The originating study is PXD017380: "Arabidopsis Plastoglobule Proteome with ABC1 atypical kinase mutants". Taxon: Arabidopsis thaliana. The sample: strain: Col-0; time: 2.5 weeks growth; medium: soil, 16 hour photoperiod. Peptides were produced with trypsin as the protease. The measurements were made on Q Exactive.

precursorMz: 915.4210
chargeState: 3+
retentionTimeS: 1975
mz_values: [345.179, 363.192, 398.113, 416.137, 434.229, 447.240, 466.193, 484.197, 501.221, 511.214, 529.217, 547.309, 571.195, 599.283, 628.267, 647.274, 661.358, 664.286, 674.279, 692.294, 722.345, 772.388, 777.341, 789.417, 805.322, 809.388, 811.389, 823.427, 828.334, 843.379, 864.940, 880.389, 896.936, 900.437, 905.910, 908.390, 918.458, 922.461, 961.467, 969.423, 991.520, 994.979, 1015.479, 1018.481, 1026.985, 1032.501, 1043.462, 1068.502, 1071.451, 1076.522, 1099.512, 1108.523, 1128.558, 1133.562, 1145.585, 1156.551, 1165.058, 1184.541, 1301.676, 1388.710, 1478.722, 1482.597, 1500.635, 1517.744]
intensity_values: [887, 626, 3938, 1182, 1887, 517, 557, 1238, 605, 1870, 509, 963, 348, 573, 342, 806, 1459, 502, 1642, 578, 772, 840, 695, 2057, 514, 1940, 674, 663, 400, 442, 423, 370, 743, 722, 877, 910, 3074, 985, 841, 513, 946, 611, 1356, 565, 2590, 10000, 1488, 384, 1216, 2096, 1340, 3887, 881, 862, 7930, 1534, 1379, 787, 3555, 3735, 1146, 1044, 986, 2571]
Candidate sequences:
#1 EGNDLYMEM[Oxidation]KESGVINEQNLAESK 50%
#2 EGNDLYMEM[Oxidation]KESGVINEQNIAESK 50%
Peaks accounted for under the best match:
363.192	y3
434.229	y4
547.309	y5
661.358	y6
789.417	y7
918.458	y8
1032.501	y9
1145.585	y10
1301.676	y12
1388.710	y13
1517.744	y14
823.427	y15++
896.936	y16++
961.467	y17++
1026.985	y18++
1108.523	y19++
1165.058	y20++
416.137	b4
529.217	b5
692.294	b6
345.179	y3-H2O
772.388	y7-NH3
900.437	y8-H2O
1015.479	y9-NH3
1128.558	y10-NH3
864.940	y16-CH4SO++
1018.481	y18-NH3++
1076.522	y19-CH4SO++
1099.512	y19-H2O++
1156.551	y20-NH3++
511.214	b5-H2O
674.279	b6-H2O
805.322	b7-H2O
1482.597	b13-H2O
969.423	b17-H2O++
571.195	internal YMEM[Oxidation]